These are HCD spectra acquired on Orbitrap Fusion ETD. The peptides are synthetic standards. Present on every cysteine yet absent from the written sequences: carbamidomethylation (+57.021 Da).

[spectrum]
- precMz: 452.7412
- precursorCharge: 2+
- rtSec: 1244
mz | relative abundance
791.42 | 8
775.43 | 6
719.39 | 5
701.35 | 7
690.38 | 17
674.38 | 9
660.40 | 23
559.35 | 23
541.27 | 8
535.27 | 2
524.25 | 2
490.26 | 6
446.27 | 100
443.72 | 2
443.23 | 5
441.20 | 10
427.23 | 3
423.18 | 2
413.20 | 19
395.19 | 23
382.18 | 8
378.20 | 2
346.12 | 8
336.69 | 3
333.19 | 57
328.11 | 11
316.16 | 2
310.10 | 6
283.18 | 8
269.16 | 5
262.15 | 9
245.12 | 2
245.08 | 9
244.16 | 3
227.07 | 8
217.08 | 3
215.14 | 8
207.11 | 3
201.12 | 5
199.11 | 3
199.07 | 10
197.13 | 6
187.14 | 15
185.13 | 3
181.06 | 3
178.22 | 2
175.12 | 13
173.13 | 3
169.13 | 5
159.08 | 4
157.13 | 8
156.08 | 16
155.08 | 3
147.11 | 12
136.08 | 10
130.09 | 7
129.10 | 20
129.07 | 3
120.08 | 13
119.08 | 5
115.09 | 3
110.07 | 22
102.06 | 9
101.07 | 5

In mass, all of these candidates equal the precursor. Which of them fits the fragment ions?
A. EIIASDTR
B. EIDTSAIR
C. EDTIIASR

C: EDTIIASR. How many b and y ions does each candidate match? 2 for A, 3 for B and 9 for C.

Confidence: 99%
Interpreted peaks: y1 175.12, y2 262.15, y3 333.19, y4 446.27, y5 559.35, y6 660.40, y7 775.43, b2 245.08, b3 346.12, y2-NH3 245.12, y3-NH3 316.16, b2-H2O 227.07, b3-H2O 328.11, b4-H2O 441.20, a1 102.06, a2 217.08, internal IA-CO 157.13, internal AS 159.08, internal IA 185.13, internal TI-CO 187.14, internal TI-H2O 197.13, internal TI 215.14